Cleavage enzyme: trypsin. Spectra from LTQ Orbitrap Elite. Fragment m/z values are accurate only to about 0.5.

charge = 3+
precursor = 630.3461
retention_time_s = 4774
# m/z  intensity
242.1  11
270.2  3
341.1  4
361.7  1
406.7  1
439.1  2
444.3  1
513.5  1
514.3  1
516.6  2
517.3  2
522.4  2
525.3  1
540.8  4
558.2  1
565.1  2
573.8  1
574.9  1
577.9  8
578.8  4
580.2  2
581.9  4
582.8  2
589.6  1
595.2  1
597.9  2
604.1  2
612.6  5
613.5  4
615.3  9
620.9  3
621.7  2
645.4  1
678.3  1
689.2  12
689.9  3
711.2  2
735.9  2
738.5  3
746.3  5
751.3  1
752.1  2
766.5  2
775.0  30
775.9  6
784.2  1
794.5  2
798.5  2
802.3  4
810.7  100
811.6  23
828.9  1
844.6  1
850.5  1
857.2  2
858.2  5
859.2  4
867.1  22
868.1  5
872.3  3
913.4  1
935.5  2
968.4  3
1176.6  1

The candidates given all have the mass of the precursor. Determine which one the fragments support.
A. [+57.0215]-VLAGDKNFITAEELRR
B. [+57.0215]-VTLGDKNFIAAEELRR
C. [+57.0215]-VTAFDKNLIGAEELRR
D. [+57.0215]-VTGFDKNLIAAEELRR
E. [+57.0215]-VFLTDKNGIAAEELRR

A. The number of matched b and y ions is 11 for A, 5 for B, 4 for C, 5 for D and 6 for E.

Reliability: probable, 85%
Ion assignments: {"y14^2": 810.7, "y13^2": 775.0, "y15^2": 867.1, "y11^2": 689.2, "a2": 242.1, "y12^2": 746.3, "y14^3": 540.8, "b3": 341.1, "b2": 270.2, "b7-NH3": 738.5}